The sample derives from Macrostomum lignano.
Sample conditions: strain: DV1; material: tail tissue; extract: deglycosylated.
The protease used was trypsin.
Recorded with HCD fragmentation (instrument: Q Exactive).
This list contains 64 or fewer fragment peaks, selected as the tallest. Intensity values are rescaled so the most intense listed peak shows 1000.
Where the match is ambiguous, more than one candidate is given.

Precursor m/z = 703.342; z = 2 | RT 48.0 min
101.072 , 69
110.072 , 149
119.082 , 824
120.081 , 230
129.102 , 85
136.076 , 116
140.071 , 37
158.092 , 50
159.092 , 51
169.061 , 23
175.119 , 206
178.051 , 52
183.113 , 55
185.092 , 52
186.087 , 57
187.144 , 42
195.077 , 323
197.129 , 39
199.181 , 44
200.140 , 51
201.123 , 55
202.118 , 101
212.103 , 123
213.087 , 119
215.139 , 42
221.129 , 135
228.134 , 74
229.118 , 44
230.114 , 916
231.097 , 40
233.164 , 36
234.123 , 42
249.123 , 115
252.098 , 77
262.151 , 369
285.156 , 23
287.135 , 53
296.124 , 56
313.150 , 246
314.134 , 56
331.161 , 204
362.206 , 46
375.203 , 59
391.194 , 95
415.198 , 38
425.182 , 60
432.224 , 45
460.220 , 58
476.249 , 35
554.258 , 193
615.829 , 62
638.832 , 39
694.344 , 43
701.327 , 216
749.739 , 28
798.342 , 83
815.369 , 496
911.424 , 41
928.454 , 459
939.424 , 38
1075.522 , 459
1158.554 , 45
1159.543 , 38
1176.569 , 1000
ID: TQTFLNFYESR
Match confidence: confident, 99%
Could also be: none found
Mods: none
Calculated monoisotopic mass: 1404.6674 Da
Matched intensity: 72%
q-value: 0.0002
Neutral mass: 1404.669 Da
Stretches of unproven order: T1-Q2
Fragment assignments:
- imm. Q, 101.072
- imm. F, 120.081
- imm. Y, 136.076
- y1-NH3, 158.092
- y1, 175.119
- int(LN-CO), 200.140
- a2, 202.118
- b2-H2O, 212.103
- b2-NH3, 213.087
- int(TF-CO), 221.129
- int(LN), 228.134
- b2, 230.114
- int(TF), 249.123
- y2, 262.151
- b3-H2O, 313.150
- b3-NH3, 314.134
- b3, 331.161
- int(TFL), 362.206
- int(FLN), 375.203
- y3, 391.194
- int(NFY), 425.182
- b4-H2O, 460.220
- int(TFLN), 476.249
- y4, 554.258
- y5, 701.327
- y6-NH3, 798.342
- y6, 815.369
- y7-NH3, 911.424
- y7, 928.454
- y8, 1075.522
- y9-H2O, 1158.554
- y9-NH3, 1159.543
- y9, 1176.569